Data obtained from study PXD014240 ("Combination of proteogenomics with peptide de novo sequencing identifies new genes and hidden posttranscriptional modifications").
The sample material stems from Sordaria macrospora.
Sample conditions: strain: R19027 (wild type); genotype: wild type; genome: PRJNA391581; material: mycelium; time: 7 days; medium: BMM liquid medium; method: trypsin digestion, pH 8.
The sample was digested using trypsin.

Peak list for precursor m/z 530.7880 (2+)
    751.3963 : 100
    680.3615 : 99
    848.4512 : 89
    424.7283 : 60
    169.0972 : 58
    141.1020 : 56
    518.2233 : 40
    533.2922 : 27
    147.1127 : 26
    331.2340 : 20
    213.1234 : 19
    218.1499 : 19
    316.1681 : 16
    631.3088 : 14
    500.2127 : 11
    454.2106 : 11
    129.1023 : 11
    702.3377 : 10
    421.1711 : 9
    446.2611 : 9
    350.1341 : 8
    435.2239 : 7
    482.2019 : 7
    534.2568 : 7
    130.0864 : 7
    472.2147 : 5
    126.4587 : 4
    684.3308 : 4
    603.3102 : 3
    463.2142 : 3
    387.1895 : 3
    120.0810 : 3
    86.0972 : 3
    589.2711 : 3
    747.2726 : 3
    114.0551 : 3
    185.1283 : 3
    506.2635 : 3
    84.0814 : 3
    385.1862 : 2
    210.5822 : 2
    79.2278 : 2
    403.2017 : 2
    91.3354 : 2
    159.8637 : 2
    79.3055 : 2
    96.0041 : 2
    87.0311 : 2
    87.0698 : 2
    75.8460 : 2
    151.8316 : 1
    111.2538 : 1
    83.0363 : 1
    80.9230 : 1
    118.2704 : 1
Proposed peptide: [+42.0106]-AVPAFSDIAK
Assignment confidence: very high
PTMs: acetylation on the N-terminus | Formula: C49H77N11O15 | Calculated monoisotopic mass: 1059.5601 Da | Share of listed intensity explained: 87% | Backbone bonds with an ion: 9 of 9 | Source protein: Mitochondrial outer membrane protein porin (SMACR_05582, A0A8S8ZFN7) | Residues: 2-11 | Taxon: Sordaria macrospora | Measured neutral mass: 1059.561 Da | Order not fixed by the main ion series: none
Assignments:
  84.0814 K-NH3 immonium
  86.0972 L/I immonium
  114.0551 b1
  120.0810 F immonium
  129.1023 y1-H2O
  130.0864 y1-NH3
  141.1020 internal-PA-CO
  147.1127 y1
  169.0972 internal-PA
  185.1283 a2
  213.1234 b2
  218.1499 y2
  316.1681 internal-PAF
  331.2340 y3
  350.1341 internal-FSD
  387.1895 internal-SDIA
  421.1711 internal-AFSD
  424.7283 y8²⁺
  446.2611 y4
  518.2233 internal-PAFSD
  533.2922 y5
  631.3088 internal-PAFSDI
  680.3615 y6
  751.3963 y7
  848.4512 y8